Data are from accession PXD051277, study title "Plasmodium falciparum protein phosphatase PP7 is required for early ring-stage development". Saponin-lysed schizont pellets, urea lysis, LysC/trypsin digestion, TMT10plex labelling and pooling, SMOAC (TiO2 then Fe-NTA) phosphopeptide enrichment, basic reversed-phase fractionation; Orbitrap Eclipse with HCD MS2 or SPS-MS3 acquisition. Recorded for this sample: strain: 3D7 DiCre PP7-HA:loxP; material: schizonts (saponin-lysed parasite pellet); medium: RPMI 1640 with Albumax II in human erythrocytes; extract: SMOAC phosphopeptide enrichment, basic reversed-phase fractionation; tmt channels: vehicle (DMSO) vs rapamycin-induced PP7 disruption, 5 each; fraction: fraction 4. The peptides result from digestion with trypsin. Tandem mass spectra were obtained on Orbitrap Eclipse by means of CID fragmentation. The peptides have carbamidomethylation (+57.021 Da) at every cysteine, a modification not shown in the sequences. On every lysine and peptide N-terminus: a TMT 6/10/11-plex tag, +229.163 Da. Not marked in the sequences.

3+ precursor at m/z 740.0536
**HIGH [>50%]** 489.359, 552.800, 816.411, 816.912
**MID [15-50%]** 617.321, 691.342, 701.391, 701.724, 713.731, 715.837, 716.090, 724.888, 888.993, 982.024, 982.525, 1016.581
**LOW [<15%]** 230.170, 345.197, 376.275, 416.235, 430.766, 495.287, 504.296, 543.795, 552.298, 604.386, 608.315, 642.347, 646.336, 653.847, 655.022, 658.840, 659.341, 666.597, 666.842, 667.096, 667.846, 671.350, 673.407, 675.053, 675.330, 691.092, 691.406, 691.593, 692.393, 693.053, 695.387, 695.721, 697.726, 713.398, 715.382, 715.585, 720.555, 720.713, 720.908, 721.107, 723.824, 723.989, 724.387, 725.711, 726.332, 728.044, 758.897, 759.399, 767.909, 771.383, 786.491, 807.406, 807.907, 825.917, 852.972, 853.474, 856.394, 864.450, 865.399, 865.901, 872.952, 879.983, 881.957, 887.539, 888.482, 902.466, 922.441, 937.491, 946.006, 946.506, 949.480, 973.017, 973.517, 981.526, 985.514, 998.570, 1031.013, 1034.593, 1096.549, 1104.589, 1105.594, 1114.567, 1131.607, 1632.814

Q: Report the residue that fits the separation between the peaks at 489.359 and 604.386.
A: A residue mass of 115.027, that of aspartate (D), matches the observed gap of 115.027.

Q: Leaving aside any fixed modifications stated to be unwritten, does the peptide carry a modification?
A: Yes, this peptide carries phosphorylation on S10.

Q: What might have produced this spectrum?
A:
  DASKEDETIS(ph)DIK: 0.98

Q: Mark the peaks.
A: 552.80 b6++, 816.91 b11-H3PO4++ 13C, 489.36 y2, 816.41 b11-H3PO4++, 1016.58 y7-H3PO4, 617.32 b7++, 724.89 b9++ 13C, 376.28 y1, 865.90 b11++ 13C, 759.40 b10-H3PO4++ 13C, 345.20 b1, 673.41 y4-H3PO4, 667.85 b8++, 865.40 b11++, 495.29 b5++, 887.54 y6-H3PO4, 604.39 y3, 543.80 b6-H2O++, 724.39 b9++, 758.90 b10-H3PO4++, 872.95 b12-H3PO4++, 659.34 b8-H2O++ 13C, 786.49 y5-H3PO4, 658.84 b8-H2O++, 1096.55 y7-H2O, 230.17 whole tag, 771.38 y4, 1131.61 y8-H3PO4, 853.47 y11-H3PO4++ 13C, 430.77 b4++, 856.39 b11-H2O++, 715.38 b9-H2O++, 608.32 b7-H2O++, 1114.57 y7, 1105.59 b6 13C, 852.97 y11-H3PO4++, 985.51 y6, 1104.59 b6, 416.24 b2

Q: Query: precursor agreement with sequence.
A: The calculated m/z comes out at 740.0535, for an error of +0.2 ppm.